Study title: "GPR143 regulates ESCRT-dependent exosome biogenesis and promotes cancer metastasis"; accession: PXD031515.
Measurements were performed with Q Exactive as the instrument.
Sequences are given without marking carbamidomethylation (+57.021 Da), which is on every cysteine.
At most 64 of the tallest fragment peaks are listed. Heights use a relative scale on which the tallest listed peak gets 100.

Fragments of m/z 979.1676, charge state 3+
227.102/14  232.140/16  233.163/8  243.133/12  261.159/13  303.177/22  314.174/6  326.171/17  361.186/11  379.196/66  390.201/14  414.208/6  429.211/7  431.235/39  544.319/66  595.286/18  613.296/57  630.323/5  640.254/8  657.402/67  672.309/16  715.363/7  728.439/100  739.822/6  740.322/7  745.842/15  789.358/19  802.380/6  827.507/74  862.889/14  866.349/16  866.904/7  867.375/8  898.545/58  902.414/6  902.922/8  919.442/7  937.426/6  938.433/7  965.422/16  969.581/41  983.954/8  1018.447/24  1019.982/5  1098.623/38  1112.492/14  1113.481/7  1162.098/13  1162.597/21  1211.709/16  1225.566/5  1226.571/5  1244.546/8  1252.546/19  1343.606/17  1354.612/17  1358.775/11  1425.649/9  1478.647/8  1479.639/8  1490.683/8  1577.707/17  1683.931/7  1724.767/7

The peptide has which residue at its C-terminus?
R, arginine.

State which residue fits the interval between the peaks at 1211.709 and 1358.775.
Subtraction gives 147.066, which matches the residue mass of phenylalanine (F) (147.068).

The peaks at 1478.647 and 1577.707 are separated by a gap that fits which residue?
The two peaks differ by 99.060; this matches valine (V), residue mass 99.068.

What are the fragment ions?
232.140 y2 +GR
303.177 y3 +A
431.235 y4 +Q
544.319 y5 +I
657.402 y6 +L
728.439 y7 +A
827.507 y8 +V
898.545 y9 +A
969.581 y10 +A
1098.623 y11 +E
1211.709 y12 +L
1358.775 y13 +F
1683.931 y16 +PEV
1162.098 y22(2+)
429.211 b4
613.296 b6 +PS
1252.546 b12
1478.647 b14 +PE
1577.707 b15 +V
1724.767 b16 +F
414.208 y4-NH3
595.286 b6-H2O
227.102 internal PE
233.163 internal FL-CO
243.133 internal LE
261.159 internal FL
314.174 internal LEA
326.171 internal PEV
379.196 internal SPPP
390.201 internal FLE
640.254 internal PPGPCM
715.363 internal PEVFLE
1162.597 y22(2+) M+1
1479.639 b14 M+1

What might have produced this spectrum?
{"FSPPPSPPGPCMPEVFLEAAVALIQAGR": "99%"}

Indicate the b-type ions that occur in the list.
b4, b6, b12, b14, b15 and b16.

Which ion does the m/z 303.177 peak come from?
At m/z 303.177 the ion is y3, which denotes the last 3 residues (AGR), charge 1+.